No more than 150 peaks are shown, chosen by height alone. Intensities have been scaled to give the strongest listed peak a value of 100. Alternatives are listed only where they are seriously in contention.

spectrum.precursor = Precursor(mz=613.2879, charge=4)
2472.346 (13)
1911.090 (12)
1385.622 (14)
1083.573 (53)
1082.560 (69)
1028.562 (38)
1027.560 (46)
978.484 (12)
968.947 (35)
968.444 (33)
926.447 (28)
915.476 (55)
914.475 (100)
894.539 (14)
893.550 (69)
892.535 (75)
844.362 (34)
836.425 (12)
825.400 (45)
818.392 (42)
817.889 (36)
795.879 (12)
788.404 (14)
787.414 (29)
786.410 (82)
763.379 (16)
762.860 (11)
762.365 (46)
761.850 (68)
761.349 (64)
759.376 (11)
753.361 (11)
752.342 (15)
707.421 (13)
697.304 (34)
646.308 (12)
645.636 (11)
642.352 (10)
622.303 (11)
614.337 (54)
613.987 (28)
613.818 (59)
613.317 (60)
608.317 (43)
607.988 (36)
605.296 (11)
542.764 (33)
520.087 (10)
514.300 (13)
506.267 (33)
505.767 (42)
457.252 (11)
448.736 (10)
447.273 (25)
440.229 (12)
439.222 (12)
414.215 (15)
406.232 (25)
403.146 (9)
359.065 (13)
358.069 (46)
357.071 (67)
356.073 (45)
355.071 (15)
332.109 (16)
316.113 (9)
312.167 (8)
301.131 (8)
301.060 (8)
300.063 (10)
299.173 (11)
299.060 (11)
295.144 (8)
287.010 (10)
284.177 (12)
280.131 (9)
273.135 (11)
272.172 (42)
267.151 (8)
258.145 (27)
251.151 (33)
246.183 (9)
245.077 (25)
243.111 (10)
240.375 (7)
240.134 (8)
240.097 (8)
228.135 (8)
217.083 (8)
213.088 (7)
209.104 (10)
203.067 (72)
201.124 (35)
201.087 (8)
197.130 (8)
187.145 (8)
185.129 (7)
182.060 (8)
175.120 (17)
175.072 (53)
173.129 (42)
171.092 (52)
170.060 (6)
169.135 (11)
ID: SDEAINWLHANDSATKEEYEK
Estimated probability: 99%
Modifications: none
Formula: C105H156N28O40
Theoretical neutral mass: 2449.1034 Da
Precursor mass error: +7.8 ppm
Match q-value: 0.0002
Taxon: Dictyostelium discoideum
Stretches of unproven order: S1-D2, N6-W7, H9-D12, S13-A14, Y19-K21
Fragment assignments:
mz,ion
439.222,y3
697.304,y5
825.400,y6
926.447,y7
542.764,y9++
761.349,y13++
817.889,y14++
645.636,y16+++
203.067,b2
332.109,b3
403.146,b4
258.145,y2-H2O
752.342,y13-H2O++
175.072,a2
299.173,AIN internal
316.113,DEA internal
414.215,INW internal
761.850,y13++ iso1
818.392,y14++ iso1

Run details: Organism(s): Dictyostelium discoideum. The study identifies the PripA-TbcrA complex acting as a Rab GAP cascade during macropinosome maturation in Dictyostelium. Proteins bound to PripA-GFP were pulled down with anti-GFP beads, separated by SDS-PAGE, and each lane was cut into three slices for LC-MS/MS. Protease: trypsin. Peptides were fragmented with HCD and the spectra were recorded on Q Exactive.